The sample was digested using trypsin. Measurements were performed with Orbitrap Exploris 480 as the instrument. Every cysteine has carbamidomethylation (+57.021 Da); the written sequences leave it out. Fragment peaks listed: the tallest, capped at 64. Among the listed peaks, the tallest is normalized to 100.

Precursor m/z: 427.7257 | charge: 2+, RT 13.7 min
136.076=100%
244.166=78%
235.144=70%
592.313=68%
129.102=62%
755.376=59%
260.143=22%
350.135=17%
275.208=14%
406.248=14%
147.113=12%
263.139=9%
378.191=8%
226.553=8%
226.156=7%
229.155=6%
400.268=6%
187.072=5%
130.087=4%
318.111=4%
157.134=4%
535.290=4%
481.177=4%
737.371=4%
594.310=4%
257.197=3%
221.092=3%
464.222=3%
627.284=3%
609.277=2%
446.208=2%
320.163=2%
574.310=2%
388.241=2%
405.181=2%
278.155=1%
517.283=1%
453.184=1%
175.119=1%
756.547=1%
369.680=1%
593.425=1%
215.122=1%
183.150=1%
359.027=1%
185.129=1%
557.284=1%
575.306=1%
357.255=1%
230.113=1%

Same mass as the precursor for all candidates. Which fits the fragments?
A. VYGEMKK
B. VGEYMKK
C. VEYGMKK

Answer: A
Matching the b and y ions to the spectrum gives 9 for A, 5 for B and 5 for C.

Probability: 0.99
Fragment assignments: 136.076 (imm(Y)) | 235.144 (a2) | 592.313 (y5) | 129.102 (y1-H2O) | 755.376 (y6) | 260.143 (internal-MK) | 350.135 (internal-YGE) | 275.208 (y2) | 406.248 (y3) | 147.113 (y1) | 263.139 (b2) | 378.191 (y6(2+)) | 187.072 (internal-GE) | 130.087 (y1-NH3) | 318.111 (internal-GEM) | 535.290 (y4) | 481.177 (internal-YGEM) | 737.371 (y6-H2O) | 257.197 (y2-H2O) | 221.092 (internal-YG) | 446.208 (internal-GEMK) | 320.163 (b3) | 388.241 (y3-H2O) | 517.283 (y4-H2O) | 369.680 (y6-NH3(2+))